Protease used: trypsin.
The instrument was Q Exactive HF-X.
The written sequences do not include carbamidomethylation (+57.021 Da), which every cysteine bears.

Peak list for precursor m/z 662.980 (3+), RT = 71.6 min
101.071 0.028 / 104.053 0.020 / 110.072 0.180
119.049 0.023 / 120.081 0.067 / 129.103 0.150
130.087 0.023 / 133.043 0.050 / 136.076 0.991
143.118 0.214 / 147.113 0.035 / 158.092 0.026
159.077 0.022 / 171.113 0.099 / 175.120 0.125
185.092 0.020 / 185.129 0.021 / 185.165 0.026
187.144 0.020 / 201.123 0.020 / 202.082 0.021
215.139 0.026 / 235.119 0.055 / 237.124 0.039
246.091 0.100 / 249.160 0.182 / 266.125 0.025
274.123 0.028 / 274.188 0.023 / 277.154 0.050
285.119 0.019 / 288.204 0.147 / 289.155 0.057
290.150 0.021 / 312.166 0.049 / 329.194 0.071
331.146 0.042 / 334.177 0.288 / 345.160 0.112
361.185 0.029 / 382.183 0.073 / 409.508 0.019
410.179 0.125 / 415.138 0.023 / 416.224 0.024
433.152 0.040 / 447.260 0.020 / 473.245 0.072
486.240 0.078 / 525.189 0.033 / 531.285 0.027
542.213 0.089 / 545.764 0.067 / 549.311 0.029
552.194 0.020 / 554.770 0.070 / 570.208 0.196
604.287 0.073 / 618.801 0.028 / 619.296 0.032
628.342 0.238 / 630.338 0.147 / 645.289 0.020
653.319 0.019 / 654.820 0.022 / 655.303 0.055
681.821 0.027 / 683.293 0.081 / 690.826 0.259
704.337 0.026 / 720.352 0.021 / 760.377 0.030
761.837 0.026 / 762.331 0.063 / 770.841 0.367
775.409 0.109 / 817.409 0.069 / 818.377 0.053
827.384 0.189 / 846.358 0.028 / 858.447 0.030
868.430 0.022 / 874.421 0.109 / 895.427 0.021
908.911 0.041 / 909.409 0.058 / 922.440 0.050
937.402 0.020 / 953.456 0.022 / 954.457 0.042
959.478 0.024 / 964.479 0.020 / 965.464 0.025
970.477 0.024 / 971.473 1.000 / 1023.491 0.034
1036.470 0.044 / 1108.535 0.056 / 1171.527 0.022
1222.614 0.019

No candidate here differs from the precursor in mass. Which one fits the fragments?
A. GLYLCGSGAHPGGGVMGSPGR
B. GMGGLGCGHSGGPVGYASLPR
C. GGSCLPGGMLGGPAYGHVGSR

It is A, GLYLCGSGAHPGGGVMGSPGR.

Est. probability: 99%
Marked peaks: y1 175.120, y3 329.194, y4 416.224, y5 473.245, y6 604.287, y8 760.377, y10 874.421, y11 971.473, y11(2+) 486.240, y12 1108.535, y12(2+) 554.770, y14(2+) 618.801, y16(2+) 690.826, y17(2+) 770.841, y18(2+) 827.384, y19(2+) 908.911, y20(2+) 965.464, b2 171.113, b3 334.177, b4 447.260, y1-NH3 158.092, y3-NH3 312.166, y11-H2O 953.456, y12-H2O(2+) 545.764, y16-H2O(2+) 681.821, y17-H2O(2+) 761.837, y17-NH3(2+) 762.331, y18-H2O(2+) 818.377, a2 143.118, internal SP 185.092, internal GSG 202.082, internal HP 235.119, internal LY-CO 249.160, internal GAH 266.125, internal LC 274.123, internal LY 277.154, internal LCG 331.146, internal GGVM 345.160, imm M 104.053, imm H 110.072, imm C(cam) 133.043, imm Y 136.076, y19(2+)+i 909.409